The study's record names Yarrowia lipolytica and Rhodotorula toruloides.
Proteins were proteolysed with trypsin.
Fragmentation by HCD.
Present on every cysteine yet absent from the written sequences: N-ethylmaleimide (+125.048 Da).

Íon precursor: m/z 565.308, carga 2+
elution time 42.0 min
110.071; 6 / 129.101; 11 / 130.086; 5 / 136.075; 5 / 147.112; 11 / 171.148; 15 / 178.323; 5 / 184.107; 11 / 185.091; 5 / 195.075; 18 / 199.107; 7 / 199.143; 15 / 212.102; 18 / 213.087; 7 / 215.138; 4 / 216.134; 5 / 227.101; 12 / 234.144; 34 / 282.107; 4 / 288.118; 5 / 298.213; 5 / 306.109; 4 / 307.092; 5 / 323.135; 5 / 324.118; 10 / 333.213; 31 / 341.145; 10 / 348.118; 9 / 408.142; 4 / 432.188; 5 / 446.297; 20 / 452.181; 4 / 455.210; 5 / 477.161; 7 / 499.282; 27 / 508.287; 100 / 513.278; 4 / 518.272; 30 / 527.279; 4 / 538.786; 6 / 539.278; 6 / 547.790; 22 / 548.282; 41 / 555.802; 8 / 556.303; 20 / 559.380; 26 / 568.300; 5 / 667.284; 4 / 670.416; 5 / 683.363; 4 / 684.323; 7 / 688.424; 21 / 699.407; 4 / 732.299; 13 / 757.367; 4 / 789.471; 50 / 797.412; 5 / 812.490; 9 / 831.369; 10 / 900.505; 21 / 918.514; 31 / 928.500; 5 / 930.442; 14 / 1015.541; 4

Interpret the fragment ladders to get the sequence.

The precursor sits at m/z 565.308 with charge 2+, so the neutral mass is 1128.601 Da.

y ions, from the C-terminus, starting at water plus a proton (19.018):
y1 147.112: +128.094 = K
y2 234.144: +87.032 = S
y3 333.213: +99.069 = V
y4 446.297: +113.084 = L/I
y5 559.380: +113.083 = L/I
y6 688.424: +129.044 = E
y7 789.471: +101.047 = T
y8 918.514: +129.043 = E
The whole peptide (MH+) lies 211.09 above the last y ion, matching possibly N + P

We read the b series from the N-terminus, starting from a proton (1.007):
b2 212.102: +211.095 = possibly N + P
b3 341.145: +129.043 = E
b? 684.323: +343.178 = an unresolved gap

Together the steps give [211.095 Da]ETELLVSK, with each open stretch written as its mass. Each L may be isoleucine.

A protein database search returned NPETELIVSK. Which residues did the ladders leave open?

- NP: calculated 211.096, observed 211.095
The whole peptide comes to 1128.603 Da, against 1128.601 measured.

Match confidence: 99%
Fragment matches:
y1	147.112
y2	234.144
y3	333.213
y4	446.297
y5	559.380
y6	688.424
y7	789.471
y8	918.514
y9 2+	508.287
b2	212.102
b3	341.145
b6	684.323
y1-H2O	129.101
y1-NH3	130.086
y2-H2O	216.134
y6-H2O	670.416
y8-H2O	900.505
y9-H2O 2+	499.282
b2-NH3	195.075
b3-H2O	323.135
b3-NH3	324.118
a2	184.107
precursor-H2O 2+	556.303
internal PE-CO	199.107
internal PE	227.101
internal PETELI	683.363
Likely also present: VVVVGDGACGK, charge 2, m/z 564.79; its peaks: b2 199.143, b3 298.213, y3 432.188, y7 732.299, y8 831.369